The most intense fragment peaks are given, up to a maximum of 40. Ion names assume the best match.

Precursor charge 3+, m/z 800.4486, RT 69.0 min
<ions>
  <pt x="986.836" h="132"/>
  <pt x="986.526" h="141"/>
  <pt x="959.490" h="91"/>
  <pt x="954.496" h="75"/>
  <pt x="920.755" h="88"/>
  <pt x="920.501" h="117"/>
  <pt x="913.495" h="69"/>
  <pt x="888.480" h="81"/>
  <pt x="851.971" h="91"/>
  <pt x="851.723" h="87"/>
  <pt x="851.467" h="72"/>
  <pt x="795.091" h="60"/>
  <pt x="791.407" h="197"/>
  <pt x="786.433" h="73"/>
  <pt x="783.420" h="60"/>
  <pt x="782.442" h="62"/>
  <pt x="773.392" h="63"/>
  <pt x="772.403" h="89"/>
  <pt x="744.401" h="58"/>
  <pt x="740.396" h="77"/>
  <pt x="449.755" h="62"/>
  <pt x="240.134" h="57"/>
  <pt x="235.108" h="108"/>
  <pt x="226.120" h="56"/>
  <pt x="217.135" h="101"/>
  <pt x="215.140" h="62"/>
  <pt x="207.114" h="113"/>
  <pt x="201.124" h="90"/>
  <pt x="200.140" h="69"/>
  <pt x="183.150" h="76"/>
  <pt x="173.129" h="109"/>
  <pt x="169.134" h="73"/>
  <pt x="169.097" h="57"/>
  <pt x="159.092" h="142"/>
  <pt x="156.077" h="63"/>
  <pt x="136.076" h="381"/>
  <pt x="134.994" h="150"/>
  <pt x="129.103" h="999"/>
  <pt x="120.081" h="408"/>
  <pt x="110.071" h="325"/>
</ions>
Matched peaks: 235.108 -> b2, 791.407 -> b7, 959.490 -> b9, 773.392 -> b7-H2O, 207.114 -> a2, 136.076 -> immonium Y
Proposed peptides:
1. AYIKNSNPALNDNLEKGLLKAL (prob. 60%)
2. anything else (prob. 40%)
Measured neutral mass: 2398.324 Da

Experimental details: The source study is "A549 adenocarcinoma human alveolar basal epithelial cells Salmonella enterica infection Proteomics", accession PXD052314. Species listed for the study: Escherichia coli and Homo sapiens. The spectra come from peptides that were not subjected to protease digestion. Run on Orbitrap Exploris 480, fragmented with HCD.